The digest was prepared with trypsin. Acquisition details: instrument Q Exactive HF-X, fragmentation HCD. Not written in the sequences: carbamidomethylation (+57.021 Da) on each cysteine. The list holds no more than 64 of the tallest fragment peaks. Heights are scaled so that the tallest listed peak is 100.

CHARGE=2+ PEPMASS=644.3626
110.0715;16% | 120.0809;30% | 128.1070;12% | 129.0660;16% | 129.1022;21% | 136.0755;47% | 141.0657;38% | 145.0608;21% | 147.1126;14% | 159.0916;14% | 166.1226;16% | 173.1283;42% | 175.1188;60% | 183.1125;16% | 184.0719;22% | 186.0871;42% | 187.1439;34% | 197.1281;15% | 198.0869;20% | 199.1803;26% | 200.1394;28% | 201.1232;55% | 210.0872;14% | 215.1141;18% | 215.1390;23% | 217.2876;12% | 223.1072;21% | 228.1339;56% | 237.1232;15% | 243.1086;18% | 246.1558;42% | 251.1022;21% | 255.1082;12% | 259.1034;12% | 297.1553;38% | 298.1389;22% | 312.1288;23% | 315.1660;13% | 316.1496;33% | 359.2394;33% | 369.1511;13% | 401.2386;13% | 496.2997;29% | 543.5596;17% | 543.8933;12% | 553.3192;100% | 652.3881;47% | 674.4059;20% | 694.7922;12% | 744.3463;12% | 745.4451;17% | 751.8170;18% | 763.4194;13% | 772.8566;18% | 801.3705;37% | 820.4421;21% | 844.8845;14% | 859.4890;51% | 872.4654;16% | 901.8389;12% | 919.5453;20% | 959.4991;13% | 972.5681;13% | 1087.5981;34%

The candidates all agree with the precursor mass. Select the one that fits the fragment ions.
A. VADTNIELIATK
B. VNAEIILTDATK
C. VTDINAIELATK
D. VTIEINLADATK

Best fit: C
b and y ions matched in the spectrum: 2 for A, 1 for B, 8 for C and 3 for D.

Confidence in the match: high, 99%
Peak labels: 129.1022 y(1)-H2O; 147.1126 y(1); 173.1283 a(2); 183.1125 b(2)-H2O; 201.1232 b(2); 298.1389 b(3)-H2O; 316.1496 b(3); 674.4059 y(6); 745.4451 y(7); 859.4890 y(8); 972.5681 y(9); 1087.5981 y(10)